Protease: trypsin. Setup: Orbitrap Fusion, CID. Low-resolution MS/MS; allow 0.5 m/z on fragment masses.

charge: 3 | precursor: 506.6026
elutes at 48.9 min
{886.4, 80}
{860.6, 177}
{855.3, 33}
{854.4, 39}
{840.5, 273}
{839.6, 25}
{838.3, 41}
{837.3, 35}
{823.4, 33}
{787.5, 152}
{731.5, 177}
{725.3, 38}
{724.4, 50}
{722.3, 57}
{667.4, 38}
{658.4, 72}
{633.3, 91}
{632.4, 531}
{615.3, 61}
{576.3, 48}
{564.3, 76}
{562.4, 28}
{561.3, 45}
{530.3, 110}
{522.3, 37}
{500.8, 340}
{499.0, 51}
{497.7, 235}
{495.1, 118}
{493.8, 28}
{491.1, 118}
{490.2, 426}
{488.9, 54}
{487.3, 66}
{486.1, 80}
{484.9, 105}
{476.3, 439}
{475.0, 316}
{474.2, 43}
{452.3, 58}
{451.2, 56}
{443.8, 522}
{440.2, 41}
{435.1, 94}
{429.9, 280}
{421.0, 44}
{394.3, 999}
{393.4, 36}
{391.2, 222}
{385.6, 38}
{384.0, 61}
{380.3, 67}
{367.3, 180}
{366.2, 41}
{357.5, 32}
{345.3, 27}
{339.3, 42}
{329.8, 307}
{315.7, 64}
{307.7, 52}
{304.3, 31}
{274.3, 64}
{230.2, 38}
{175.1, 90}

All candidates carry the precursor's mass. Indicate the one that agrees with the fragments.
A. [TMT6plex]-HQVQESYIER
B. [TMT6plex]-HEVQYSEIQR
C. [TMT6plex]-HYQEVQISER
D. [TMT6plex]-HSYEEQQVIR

C

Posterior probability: 99%
Assignments: 175.1 (y1) | 304.3 (y2) | 391.2 (y3) | 632.4 (y5) | 731.5 (y6) | 366.2 (y6++) | 860.6 (y7) | 495.1 (y8++) | 576.3 (y9++) | 367.3 (b1) | 530.3 (b2) | 658.4 (b3) | 329.8 (b3++) | 787.5 (b4) | 394.3 (b4++) | 443.8 (b5++) | 564.3 (b7++) | 339.3 (a1) | 500.8 (precursor-H2O+++) | 633.3 (y5 isotope)